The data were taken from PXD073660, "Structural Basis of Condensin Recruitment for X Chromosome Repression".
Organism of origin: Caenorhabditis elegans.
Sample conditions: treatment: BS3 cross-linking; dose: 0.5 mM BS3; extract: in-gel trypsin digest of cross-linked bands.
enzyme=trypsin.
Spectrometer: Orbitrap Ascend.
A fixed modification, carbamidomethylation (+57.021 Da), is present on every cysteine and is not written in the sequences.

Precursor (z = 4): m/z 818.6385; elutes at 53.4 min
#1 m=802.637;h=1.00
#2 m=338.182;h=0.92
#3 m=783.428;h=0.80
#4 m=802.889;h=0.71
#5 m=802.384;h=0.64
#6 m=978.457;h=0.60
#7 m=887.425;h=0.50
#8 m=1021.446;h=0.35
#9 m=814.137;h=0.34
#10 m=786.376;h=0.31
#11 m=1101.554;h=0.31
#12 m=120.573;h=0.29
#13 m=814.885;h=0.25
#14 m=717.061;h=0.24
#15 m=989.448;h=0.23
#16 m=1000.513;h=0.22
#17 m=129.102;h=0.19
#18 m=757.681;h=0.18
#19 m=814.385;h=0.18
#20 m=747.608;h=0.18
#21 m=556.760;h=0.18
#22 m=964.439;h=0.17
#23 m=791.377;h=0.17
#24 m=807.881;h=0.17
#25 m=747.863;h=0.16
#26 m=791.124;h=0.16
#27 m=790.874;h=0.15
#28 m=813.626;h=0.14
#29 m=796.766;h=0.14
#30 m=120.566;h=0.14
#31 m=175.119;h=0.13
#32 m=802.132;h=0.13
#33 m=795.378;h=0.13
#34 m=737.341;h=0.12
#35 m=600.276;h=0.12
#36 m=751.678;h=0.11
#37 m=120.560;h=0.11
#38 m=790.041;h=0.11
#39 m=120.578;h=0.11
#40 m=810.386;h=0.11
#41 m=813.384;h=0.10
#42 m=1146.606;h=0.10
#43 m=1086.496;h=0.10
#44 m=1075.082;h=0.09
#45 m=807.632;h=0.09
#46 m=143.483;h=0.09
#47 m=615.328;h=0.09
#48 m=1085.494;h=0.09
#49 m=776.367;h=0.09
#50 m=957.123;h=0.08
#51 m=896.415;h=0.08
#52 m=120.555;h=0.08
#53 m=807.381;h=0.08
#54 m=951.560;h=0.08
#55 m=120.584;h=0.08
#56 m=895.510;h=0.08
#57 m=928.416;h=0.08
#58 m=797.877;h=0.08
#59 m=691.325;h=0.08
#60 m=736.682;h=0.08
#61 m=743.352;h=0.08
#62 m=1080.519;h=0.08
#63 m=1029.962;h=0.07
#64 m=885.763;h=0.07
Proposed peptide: no reliable match
Measured neutral mass: 3270.525 Da